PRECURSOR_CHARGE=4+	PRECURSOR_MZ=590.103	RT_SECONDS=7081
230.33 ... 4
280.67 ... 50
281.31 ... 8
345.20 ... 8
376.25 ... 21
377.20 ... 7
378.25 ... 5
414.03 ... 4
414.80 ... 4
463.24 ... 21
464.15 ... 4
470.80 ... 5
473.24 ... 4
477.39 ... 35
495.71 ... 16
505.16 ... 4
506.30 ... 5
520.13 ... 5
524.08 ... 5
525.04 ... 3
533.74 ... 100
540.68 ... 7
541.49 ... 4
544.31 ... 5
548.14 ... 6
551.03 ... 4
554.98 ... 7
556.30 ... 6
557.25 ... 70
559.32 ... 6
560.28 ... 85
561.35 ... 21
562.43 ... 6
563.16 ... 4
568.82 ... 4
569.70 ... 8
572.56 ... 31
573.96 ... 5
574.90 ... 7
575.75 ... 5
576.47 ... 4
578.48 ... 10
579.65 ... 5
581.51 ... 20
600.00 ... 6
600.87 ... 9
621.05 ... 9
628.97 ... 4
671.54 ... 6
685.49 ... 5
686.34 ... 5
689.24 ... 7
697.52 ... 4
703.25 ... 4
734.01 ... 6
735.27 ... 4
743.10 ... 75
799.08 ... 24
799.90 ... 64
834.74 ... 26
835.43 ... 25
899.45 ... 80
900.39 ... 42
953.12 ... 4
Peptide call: [TMT6plex]-K[TMT6plex]LQLGIEEDLAEPSK[TMT6plex]
Match probability: 0.99
Lower-ranked matches: none found
Chemical formula: C97[13C]12H184N21[15N]3O32
Monoisotopic mass: 2356.3822 Da
Intensity explained: 45%
Cleavages seen: 8 of 14
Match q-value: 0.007
Protein: Ubiquitin carboxyl-terminal hydrolase 48 (USP48, Q86UV5)
Location: 381-395
Annotated peaks:
280.67,y3++
376.25,y1
377.20,y1 13C
463.24,y2
464.15,y2 13C
560.28,y3
561.35,y3 13C
621.05,b7++
685.49,b8++
689.24,y4
743.10,b9++
799.90,b10++
834.74,b11++
899.45,b12++

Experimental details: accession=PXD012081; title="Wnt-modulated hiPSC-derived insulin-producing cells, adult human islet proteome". Sample organism: Homo sapiens. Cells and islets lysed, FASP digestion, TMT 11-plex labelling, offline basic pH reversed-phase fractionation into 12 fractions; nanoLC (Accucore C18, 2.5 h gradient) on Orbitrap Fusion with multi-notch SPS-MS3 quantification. The digestion used trypsin. Data were collected with CID fragmentation on Orbitrap Fusion. Fragment m/z values are accurate only to about 0.5.